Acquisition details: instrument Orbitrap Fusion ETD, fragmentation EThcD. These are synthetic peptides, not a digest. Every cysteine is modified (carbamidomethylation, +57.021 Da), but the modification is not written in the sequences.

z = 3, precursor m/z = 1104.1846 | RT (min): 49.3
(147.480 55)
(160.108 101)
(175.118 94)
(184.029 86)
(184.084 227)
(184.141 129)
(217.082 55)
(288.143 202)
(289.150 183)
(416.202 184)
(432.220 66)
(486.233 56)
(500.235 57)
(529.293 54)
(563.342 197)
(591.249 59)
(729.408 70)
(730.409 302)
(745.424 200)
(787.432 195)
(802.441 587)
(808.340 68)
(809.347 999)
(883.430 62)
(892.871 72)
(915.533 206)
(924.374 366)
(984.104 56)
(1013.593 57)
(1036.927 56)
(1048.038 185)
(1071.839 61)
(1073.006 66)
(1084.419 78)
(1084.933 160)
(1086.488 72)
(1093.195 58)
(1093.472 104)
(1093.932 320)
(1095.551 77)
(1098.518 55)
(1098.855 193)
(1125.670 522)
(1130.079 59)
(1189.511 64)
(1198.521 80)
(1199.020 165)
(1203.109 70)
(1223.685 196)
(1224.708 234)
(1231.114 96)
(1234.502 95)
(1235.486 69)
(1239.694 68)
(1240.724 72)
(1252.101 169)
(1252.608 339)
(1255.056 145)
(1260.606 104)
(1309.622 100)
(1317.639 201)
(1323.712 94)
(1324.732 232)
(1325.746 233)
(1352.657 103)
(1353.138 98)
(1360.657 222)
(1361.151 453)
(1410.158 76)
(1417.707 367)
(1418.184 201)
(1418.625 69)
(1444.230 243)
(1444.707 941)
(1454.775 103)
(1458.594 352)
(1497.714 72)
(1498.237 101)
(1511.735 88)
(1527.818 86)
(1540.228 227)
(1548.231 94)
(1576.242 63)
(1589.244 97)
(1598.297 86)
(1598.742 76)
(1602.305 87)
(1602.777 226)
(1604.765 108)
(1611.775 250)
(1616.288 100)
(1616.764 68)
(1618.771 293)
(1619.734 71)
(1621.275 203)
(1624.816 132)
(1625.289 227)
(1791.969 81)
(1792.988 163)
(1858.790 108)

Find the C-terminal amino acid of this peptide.
Arginine, written R.

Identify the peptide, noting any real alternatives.
SETCISNDFYSHM[+15.9949]PVGETNPLIGSLLQER, confident, 99%

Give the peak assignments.
ion	m/z
y1	175.12
b2	217.08
z2	288.14
z2+H	289.15
z3	416.20
y3	432.22
z4	529.29
y10 2+	563.34
b5	591.25
z6	729.41
z6+H	730.41
y6	745.42
z7+H	787.43
y7	802.44
c7-H	808.34
c7	809.35
b15 2+	892.87
y8	915.53
c8	924.37
z9+H	1013.59
b19-H2O 2+	1084.42
b19-NH3 2+	1084.93
p-NH3 3+	1098.52
p-NH3 3+ isotope	1098.86
y10	1125.67
b21-H2O 2+	1189.51
b21 2+	1198.52
b21 2+ isotope	1199.02
z11	1223.69
c10	1234.50
y11	1239.69
z22 2+	1252.10
z22 2+ isotope	1252.61
b22 2+	1255.06
y12-NH3	1323.71
z12	1324.73
z12+H	1325.75
z24 2+	1352.66
y24 2+	1360.66
y24 2+ isotope	1361.15
c12	1458.59
c16	1858.79

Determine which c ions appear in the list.
c7, c8, c10, c12 and c16.

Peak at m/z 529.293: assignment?
The ion at m/z 529.293 is z4, corresponding to the last 4 residues (LQER), charge 1+.

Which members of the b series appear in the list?
b2, b5, b15, b21 and b22.